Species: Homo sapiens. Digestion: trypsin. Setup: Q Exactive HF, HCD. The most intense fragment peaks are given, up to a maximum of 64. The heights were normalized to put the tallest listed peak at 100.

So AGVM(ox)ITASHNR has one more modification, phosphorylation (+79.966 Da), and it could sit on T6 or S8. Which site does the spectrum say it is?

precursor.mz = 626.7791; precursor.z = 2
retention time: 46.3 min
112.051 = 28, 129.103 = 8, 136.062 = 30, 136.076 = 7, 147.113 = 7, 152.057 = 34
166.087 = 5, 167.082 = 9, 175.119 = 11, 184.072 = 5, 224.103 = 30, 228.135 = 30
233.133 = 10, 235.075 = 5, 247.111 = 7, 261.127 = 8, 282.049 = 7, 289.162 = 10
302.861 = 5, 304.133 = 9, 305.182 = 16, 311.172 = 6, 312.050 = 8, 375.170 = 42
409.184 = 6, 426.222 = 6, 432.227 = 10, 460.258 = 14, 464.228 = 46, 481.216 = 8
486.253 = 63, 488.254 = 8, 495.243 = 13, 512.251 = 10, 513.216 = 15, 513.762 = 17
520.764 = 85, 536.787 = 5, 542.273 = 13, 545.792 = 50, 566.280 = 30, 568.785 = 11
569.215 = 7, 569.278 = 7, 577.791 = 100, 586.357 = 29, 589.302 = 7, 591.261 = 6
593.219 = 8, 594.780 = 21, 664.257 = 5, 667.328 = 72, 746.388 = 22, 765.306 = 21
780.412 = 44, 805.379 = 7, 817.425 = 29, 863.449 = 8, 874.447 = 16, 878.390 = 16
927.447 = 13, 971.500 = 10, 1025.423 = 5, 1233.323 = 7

b6 at 589.302, y4 at 593.219 and y5 at 664.257 can be explained by S8 but not by T6. The site of modification is S8; the peptide is AGVM(ox)ITAS(ph)HNR.

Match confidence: 0.99
Assigned peaks:
mz,ion
577.79,prec-H3PO4++
667.33,y6-H3PO4
464.23,y8-H3PO4++
780.41,y7-H3PO4
375.17,b4
228.14,b3
566.28,y5-H3PO4
765.31,y6
594.78,prec-CH4SO++
513.76,y9-H3PO4++
878.39,y7
513.22,y8++
460.26,a5
542.27,y10-H3PO4++
927.45,y8-H3PO4
495.24,y4-H3PO4
175.12,y1
289.16,y2
233.13,M(ox)I-CO internal
304.13,GVM(ox) internal
261.13,M(ox)I internal
481.22,y8-CH4SO++
488.25,b5
593.22,y4
247.11,VM(ox) internal
589.30,b6
426.22,y3
311.17,b4-CH4SO
591.26,y10++
664.26,y5
1025.42,y8